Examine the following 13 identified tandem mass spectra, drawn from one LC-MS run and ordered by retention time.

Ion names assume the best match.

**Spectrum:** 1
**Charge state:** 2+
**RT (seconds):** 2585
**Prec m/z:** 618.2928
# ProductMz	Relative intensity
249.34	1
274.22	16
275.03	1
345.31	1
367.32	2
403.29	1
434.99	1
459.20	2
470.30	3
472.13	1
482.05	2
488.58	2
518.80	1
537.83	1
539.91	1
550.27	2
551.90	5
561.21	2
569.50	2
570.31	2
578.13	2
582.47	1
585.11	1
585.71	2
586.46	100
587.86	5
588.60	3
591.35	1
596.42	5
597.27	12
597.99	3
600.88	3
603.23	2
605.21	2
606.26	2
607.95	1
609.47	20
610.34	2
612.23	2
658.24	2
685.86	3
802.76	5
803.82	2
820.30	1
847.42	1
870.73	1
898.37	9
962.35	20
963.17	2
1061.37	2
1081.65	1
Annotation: 962.35 [b6], 609.47 [p-H2O^2], 274.22 [y2], 963.17 [b6 isotope], 1061.37 [b7]
Candidate peptides: {"[+229.1629]-DM[+15.9949]PEEDVR": "strong"}
Elemental formula: C47[13C]4H83N12[15N]O20S; Error: +0.6 ppm; Share of listed intensity explained: 23%; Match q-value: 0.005; Taxon: Paratrimastix pyriformis; Measured neutral mass: 1234.571 Da; Stretches of unproven order: D1-D6

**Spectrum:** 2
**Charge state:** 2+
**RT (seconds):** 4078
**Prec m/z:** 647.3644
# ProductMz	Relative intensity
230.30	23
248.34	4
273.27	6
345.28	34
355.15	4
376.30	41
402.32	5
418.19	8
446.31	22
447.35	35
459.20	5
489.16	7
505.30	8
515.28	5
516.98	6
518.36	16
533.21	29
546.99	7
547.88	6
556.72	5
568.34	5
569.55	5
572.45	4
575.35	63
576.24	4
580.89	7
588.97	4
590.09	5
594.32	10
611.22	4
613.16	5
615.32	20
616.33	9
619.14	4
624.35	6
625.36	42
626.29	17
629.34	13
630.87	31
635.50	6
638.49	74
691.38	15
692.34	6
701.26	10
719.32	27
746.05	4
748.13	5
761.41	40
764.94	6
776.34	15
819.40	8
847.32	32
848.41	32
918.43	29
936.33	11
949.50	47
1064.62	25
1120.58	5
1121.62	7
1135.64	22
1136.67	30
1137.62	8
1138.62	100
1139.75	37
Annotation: 638.49 [p-H2O^2], 575.35 [y4], 949.50 [y7], 376.30 [y1], 761.41 [y5], 447.35 [y2], 345.28 [b1], 848.41 [y6], 847.32 [b6], 533.21 [b3], 918.43 [b7], 719.32 [b4], 446.31 [b2], 518.36 [y3], 776.34 [b5], 691.38 [a4], 701.26 [b4-H2O], 418.19 [a2], 819.40 [a6], 505.30 [a3], 515.28 [b3-H2O], 576.24 [y4 isotope]
Candidate peptides: {"[+229.1629]-DTSWGAAK[+229.1629]": "very strong"}
Elemental formula: C52[13C]8H94N12[15N]2O17; Error: +0.9 ppm; Share of listed intensity explained: 52%; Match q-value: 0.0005; Taxon: Paratrimastix pyriformis; Measured neutral mass: 1292.714 Da; Stretches of unproven order: none

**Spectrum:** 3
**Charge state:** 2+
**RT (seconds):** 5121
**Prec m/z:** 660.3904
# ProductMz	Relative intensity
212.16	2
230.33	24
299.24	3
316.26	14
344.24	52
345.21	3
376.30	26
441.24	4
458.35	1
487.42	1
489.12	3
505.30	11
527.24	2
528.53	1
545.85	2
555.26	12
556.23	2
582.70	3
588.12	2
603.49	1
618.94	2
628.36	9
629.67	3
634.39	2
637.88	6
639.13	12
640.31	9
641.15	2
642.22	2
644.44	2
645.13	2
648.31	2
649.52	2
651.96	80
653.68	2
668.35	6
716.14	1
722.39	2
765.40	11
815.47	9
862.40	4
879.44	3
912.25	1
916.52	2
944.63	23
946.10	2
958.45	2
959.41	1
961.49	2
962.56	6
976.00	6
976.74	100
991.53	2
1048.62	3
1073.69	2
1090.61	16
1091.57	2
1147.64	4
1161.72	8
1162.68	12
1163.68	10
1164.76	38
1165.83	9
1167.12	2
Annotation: 976.74 [y6], 344.24 [b1], 376.30 [y1], 944.63 [b6], 316.26 [a1], 555.26 [b3], 765.40 [y4], 505.30 [y2], 815.47 [b5], 668.35 [b4], 862.40 [y5-NH3], 441.24 [b2], 879.44 [y5], 958.45 [y6-H2O], 556.23 [b3 isotope], 959.41 [y6-H2O isotope]
Candidate peptides: {"[+229.1629]-NPNIFEK[+229.1629]": "very strong"}
Elemental formula: C55[13C]8H100N12[15N]2O16; Error: +0.9 ppm; Share of listed intensity explained: 47%; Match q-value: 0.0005; Taxon: Paratrimastix pyriformis; Measured neutral mass: 1318.766 Da; Stretches of unproven order: none

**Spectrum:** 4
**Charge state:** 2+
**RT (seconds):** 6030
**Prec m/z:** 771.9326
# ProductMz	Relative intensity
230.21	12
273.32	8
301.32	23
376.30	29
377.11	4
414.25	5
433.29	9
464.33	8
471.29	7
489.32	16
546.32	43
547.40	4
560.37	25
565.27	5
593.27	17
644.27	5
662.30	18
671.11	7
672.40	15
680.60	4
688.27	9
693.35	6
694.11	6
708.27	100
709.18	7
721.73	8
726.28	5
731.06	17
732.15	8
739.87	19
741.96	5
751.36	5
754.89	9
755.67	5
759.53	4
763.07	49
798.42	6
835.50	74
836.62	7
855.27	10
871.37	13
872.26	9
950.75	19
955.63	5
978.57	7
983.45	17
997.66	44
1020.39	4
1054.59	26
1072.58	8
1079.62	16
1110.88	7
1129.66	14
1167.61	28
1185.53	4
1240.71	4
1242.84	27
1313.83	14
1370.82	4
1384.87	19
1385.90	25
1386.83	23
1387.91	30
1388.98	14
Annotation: 708.27 [b4], 835.50 [y5], 763.07 [p-H2O^2], 376.30 [y1], 1167.61 [b8], 1242.84 [y8], 1054.59 [b7], 560.37 [y3], 301.32 [b1], 950.75 [y6], 593.27 [b3], 983.45 [b6], 489.32 [y2], 1079.62 [y7], 855.27 [b5], 688.27 [y4], 464.33 [b2], 273.32 [a1], 471.29 [y2-H2O], 836.62 [y5 isotope], 709.18 [b4 isotope], 955.63 [a6], 565.27 [a3], 377.11 [y1 isotope]
Candidate peptides: {"[+229.1629]-AYEDFQALK[+229.1629]": "very strong"}
Elemental formula: C66[13C]8H113N13[15N]2O20; Error: +0.7 ppm; Share of listed intensity explained: 53%; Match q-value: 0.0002; Taxon: Paratrimastix pyriformis; Measured neutral mass: 1541.851 Da; Stretches of unproven order: none

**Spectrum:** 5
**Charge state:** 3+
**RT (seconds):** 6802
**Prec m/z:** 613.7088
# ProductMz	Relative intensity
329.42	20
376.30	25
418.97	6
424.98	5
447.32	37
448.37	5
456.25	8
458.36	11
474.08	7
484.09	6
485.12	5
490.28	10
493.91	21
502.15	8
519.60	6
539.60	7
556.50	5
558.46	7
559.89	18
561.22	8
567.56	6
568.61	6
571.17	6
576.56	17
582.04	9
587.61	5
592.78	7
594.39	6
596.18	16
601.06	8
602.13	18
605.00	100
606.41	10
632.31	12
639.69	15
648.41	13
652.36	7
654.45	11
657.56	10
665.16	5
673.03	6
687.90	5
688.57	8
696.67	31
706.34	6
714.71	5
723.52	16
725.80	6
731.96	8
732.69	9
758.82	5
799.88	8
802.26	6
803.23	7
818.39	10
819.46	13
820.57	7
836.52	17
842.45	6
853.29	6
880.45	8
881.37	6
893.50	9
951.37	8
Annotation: 447.32 [y2], 696.67 [b11^2], 376.30 [y1], 836.52 [b6], 576.56 [y3], 723.52 [b5], 632.31 [b10^2], 818.39 [y5], 732.69 [b12^2], 893.50 [b7], 456.25 [b2], 652.36 [b4], 594.39 [y9^2], 448.37 [y2 isotope]
Candidate peptides: {"[+229.1629]-LLPVALGQNQEAK[+229.1629]": "very strong"}
Elemental formula: C77[13C]8H145N19[15N]2O23; Error: +0.8 ppm; Share of listed intensity explained: 29%; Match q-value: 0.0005; Taxon: Paratrimastix pyriformis; Measured neutral mass: 1838.105 Da; Stretches of unproven order: L1-L2, P3-V4, N9-Q10

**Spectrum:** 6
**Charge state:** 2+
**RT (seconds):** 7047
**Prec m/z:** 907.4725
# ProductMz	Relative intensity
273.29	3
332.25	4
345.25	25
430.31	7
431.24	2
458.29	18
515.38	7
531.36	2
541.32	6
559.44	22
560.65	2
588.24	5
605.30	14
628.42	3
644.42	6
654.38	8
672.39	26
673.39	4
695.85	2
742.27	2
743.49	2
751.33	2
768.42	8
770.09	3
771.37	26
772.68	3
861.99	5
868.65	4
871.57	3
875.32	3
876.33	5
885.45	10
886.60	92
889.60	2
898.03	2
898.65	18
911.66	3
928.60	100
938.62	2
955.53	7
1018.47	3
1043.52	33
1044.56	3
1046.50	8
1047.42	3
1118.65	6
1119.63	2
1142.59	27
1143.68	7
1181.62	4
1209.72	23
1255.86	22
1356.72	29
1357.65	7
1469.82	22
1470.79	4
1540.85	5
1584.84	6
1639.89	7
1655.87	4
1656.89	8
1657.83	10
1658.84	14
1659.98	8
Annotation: 928.60 [y7], 886.60 [b6], 1043.52 [y8], 1356.72 [y11], 1142.59 [y9], 672.39 [b4], 771.37 [b5], 345.25 [y3 or b1], 1209.72 [b8], 1469.82 [y12 or b10], 1255.86 [y10], 559.44 [b3], 898.65 [p-H2O^2], 458.29 [b2], 605.30 [y5], 1046.50 [b7], 768.42 [y6], 654.38 [b4-H2O], 1357.65 [y11 isotope], 1639.89 [b12], 430.31 [a2], 1143.68 [y9 isotope], 541.32 [b3-H2O], 644.42 [a4], 1540.85 [b11], 868.65 [b6-H2O], 1181.62 [a8], 673.39 [b4 isotope], 628.42 [y10^2], 1044.56 [y8 isotope], 1047.42 [b7 isotope], 743.49 [a5], 531.36 [a3], 751.33 [y6-NH3]
Candidate peptides: {"[+229.1629]-DITLVDC[+57.0215]YPYAVR": "very strong"}
Elemental formula: C79[13C]4H129N18[15N]O24S; Error: +1.2 ppm; Share of listed intensity explained: 81%; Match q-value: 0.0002; Taxon: Paratrimastix pyriformis; Measured neutral mass: 1812.930 Da; Stretches of unproven order: D1-I2, P9-A11

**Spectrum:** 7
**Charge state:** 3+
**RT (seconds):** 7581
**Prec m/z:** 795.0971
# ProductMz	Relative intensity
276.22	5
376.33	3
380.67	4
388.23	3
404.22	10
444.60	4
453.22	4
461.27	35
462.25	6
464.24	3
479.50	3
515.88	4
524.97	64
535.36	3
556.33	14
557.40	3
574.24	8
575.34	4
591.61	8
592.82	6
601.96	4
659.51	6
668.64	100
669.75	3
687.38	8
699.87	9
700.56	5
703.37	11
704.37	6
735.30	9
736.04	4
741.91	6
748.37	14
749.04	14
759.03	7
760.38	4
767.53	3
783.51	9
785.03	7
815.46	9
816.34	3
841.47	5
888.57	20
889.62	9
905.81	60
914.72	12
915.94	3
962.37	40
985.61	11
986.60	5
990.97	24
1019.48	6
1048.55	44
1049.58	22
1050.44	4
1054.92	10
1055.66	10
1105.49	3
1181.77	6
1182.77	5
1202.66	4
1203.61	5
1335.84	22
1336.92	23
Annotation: 668.64 [y14^2], 524.97 [b8^2], 905.81 [b16^2], 1048.55 [b8], 962.37 [b17^2], 461.27 [y5], 990.97 [b18^2], 1336.92 [y14 isotope], 1049.58 [b8 isotope], 1335.84 [y14], 888.57 [b7], 556.33 [b4], 748.37 [y15^2], 914.72 [y18^2], 985.61 [y10], 703.37 [b5], 404.22 [y4], 1054.92 [b20^2], 735.30 [b13^2], 889.62 [b7 isotope], 815.46 [y8], 699.87 [b12^2], 574.24 [y6], 591.61 [y12^2], 687.38 [y7], 785.03 [b14^2], 1181.77 [y12], 659.51 [y14-H2O^2], 462.25 [y5 isotope], 704.37 [b5 isotope], 1182.77 [y12 isotope], 986.60 [y10 isotope], 276.22 [y2], 760.38 [b6], 575.34 [y6 isotope], 1202.66 [b10], 816.34 [y8 isotope], 388.23 [b2]
Candidate peptides: {"[+229.1629]-ASPAFGQC[+57.0215]PGPVAVQLLGGATR": "very strong"}
Elemental formula: C102[13C]4H172N29[15N]O30S; Error: +0.6 ppm; Share of listed intensity explained: 84%; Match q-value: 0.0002; Taxon: Paratrimastix pyriformis; Measured neutral mass: 2382.269 Da; Stretches of unproven order: A1-S2, P3-A4, P9-G10, P11-V12, G19-A20, T21-R22

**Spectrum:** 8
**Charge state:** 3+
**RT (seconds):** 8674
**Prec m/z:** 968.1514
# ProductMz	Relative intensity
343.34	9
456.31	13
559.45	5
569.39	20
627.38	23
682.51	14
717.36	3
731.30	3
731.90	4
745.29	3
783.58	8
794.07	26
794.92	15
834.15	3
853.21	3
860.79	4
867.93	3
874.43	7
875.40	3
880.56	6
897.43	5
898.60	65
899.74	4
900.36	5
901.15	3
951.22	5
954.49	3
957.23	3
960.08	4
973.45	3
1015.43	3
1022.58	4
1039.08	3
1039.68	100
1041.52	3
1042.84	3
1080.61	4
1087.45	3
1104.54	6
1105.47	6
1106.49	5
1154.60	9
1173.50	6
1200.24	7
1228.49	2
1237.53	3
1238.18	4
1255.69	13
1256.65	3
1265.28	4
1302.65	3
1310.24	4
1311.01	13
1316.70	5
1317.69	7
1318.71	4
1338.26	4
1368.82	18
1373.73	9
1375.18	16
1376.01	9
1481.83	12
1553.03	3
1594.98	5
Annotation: 794.07 [y10^2], 874.43 [b5], 1104.54 [b7], 1316.70 [b9], 559.45 [b3], 875.40 [b5 isotope], 731.30 [y4], 973.45 [b6], 745.29 [b4]
Candidate peptides: {"[+229.1629]-AEEWEVMPDLFFYREPEEK[+229.1629]": "strong"}
Elemental formula: C129[13C]8H198N26[15N]2O39S; Error: +0.8 ppm; Share of listed intensity explained: 10%; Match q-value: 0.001; Taxon: Paratrimastix pyriformis; Measured neutral mass: 2901.432 Da; Stretches of unproven order: A1-E3, P8-D9, L10-E15, P16-K19

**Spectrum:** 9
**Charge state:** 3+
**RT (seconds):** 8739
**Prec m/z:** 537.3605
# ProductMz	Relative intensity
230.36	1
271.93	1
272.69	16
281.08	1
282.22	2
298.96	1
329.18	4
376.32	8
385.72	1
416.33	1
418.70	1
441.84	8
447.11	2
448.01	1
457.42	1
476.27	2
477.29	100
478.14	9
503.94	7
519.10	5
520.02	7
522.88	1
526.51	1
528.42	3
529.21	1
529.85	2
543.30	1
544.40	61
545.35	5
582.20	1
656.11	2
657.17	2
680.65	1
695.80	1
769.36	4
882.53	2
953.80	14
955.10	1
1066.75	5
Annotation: 477.29 [b7^2], 544.40 [y3], 272.69 [y3^2], 953.80 [b7], 376.32 [y1], 441.84 [b6^2], 545.35 [y3 isotope], 1066.75 [b8], 769.36 [b5], 329.18 [y4^2]
Candidate peptides: {"[+229.1629]-IELAIIAIPAK[+229.1629]": "very strong"}
Elemental formula: C71[13C]8H138N14[15N]2O18; Error: +0.8 ppm; Share of listed intensity explained: 77%; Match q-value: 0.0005; Taxon: Paratrimastix pyriformis; Measured neutral mass: 1609.060 Da; Stretches of unproven order: I1-I5, P9-A10

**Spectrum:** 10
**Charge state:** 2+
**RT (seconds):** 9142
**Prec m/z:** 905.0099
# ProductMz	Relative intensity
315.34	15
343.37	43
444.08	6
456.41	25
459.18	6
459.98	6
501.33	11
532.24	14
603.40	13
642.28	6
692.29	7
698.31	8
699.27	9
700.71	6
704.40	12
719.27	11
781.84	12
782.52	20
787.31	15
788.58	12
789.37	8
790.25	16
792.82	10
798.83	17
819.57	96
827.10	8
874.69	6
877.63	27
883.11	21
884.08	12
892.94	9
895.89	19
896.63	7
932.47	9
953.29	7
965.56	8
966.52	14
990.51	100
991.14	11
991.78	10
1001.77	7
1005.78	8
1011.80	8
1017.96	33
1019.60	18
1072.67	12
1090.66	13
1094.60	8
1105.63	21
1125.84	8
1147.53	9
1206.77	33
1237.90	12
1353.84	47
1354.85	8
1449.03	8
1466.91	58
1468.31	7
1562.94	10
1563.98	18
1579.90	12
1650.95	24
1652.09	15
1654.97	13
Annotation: 990.51 [y9], 819.57 [b5], 1466.91 [y13 or b11], 1353.84 [y12], 343.37 [y3 or b1], 1206.77 [y11], 877.63 [y8], 456.41 [b2], 1105.63 [y10], 1019.60 [b7], 1563.98 [b12], 315.34 [a1], 1090.66 [b8], 603.40 [b3], 704.40 [b4], 1237.90 [b9], 1072.67 [b8-H2O], 719.27 [y6], 932.47 [b6], 1449.03 [b11-H2O or y13-H2O], 1354.85 [y12 isotope], 1001.77 [b7-H2O]
Candidate peptides: {"[+229.1629]-LLFTDLSAFTQPAR": "very strong"}
Elemental formula: C81[13C]4H134N19[15N]O23; Error: +1.0 ppm; Share of listed intensity explained: 56%; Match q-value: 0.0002; Taxon: Paratrimastix pyriformis; Measured neutral mass: 1808.005 Da; Stretches of unproven order: L1-L2, T10-P12, A13-R14

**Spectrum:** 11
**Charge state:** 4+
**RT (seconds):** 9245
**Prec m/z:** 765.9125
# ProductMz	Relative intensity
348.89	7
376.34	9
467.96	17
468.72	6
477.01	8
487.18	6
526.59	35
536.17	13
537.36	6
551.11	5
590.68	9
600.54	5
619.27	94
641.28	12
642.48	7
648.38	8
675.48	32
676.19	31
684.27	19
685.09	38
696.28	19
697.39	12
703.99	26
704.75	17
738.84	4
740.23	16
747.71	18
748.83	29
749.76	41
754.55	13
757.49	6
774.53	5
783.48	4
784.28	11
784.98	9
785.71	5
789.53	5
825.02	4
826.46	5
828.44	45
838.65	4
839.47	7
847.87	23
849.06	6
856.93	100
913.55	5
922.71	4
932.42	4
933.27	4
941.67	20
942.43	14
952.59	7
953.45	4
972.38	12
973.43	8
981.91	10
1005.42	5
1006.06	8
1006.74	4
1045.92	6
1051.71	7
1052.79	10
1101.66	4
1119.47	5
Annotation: 675.48 [b11^2], 748.83 [y10^2], 703.99 [b12^2], 941.67 [y15^2], 684.27 [y9^2], 696.28 [y3], 747.71 [b13^2], 536.17 [y2], 972.38 [y5], 641.28 [b4], 784.28 [y11^2], 376.34 [y1], 973.43 [y5 isotope], 1051.71 [b8], 839.47 [b6], 952.59 [b7], 537.36 [y2 isotope], 1005.42 [y16^2], 953.45 [b7 isotope]
Candidate peptides: {"[+229.1629]-LANLPTLVQGLGSAEPAVQFEC[+57.0215]C[+57.0215]K[+229.1629]": "very strong"}
Elemental formula: C129[13C]8H224N32[15N]2O40S2; Error: +0.6 ppm; Share of listed intensity explained: 28%; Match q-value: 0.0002; Taxon: Paratrimastix pyriformis; Measured neutral mass: 3059.621 Da; Stretches of unproven order: L1-L4, P5-T6, G10-L11, P16-Q19, F20-E21

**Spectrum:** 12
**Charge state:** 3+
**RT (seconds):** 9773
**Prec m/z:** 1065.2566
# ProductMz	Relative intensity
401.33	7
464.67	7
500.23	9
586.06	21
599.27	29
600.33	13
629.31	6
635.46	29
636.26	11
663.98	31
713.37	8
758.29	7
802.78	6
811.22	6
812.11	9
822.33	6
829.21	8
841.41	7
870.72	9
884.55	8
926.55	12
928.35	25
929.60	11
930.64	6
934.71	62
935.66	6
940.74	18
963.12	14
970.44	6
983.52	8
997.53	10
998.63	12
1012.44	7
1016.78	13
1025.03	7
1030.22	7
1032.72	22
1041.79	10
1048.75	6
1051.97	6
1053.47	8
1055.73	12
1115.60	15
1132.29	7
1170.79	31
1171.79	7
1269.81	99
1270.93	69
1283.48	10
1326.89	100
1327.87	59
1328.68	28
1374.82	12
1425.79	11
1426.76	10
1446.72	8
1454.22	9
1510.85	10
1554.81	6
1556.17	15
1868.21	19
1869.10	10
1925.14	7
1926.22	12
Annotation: 1326.89 [y12], 1269.81 [b10], 1270.93 [b10 isotope], 934.71 [b16^2], 1327.87 [y12 isotope], 1170.79 [b9], 663.98 [y12^2], 635.46 [b10^2], 586.06 [b9^2], 1868.21 [b16], 963.12 [y18^2], 1055.73 [y9], 998.63 [y8], 1425.79 [y13], 1041.79 [b8], 1869.10 [b16 isotope], 1426.76 [y13 isotope], 1283.48 [b23^2], 500.23 [y4 or y8^2], 870.72 [y7], 1454.22 [b26^2], 983.52 [b17^2], 713.37 [y13^2], 758.29 [b5], 1171.79 [b9 isotope], 1925.14 [y18], 401.33 [y3], 1554.81 [y14], 629.31 [y5]
Candidate peptides: {"[+229.1629]-EASLQAVLEVPSSVEVPSSGQQLEVLLR": "very strong"}
Elemental formula: C137[13C]4H238N35[15N]O47; Error: +1.1 ppm; Share of listed intensity explained: 64%; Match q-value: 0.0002; Taxon: Paratrimastix pyriformis; Measured neutral mass: 3192.748 Da; Stretches of unproven order: E1-Q5, A6-L8, P11-V14, Q22-L23, E24-V25, L27-R28

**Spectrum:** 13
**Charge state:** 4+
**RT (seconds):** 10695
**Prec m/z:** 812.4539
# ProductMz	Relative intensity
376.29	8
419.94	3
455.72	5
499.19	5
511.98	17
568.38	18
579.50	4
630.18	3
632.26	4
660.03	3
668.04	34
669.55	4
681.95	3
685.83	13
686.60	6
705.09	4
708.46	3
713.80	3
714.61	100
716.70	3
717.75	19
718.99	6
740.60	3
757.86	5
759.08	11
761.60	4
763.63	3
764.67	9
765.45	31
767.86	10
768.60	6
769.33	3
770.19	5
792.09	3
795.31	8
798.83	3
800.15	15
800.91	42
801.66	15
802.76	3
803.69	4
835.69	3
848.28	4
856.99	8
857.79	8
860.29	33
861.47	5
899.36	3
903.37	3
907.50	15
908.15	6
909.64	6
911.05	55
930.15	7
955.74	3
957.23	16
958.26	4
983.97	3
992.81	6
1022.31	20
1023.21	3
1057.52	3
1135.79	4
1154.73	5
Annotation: 714.61 [y14^2], 911.05 [b16^2], 860.29 [b15^2], 1022.31 [b8], 957.23 [y19^2], 907.50 [y18^2], 800.15 [y16^2], 685.83 [y13^2], 767.86 [b13^2], 764.67 [y15^2], 499.19 [b3], 1023.21 [b8 isotope]
Candidate peptides: {"[+229.1629]-LGVPLEALLQAVTLATGPADTETGERPAAR": "strong"}
Elemental formula: C139[13C]4H241N38[15N]O46; Error: +1.3 ppm; Share of listed intensity explained: 43%; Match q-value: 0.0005; Taxon: Paratrimastix pyriformis; Measured neutral mass: 3245.786 Da; Stretches of unproven order: L1-V3, P4-L8, L9-A11, P18-R30

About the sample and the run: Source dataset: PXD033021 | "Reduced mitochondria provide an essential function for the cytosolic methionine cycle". The sample originates from Paratrimastix pyriformis. Recorded for this sample: material: cells; tmt channels: differential centrifugation subcellular fractions (LOPIT). Digestion enzyme: trypsin. Fragmentation by CID; spectra measured on Orbitrap Fusion. Low-resolution MS/MS; allow 0.5 m/z on fragment masses.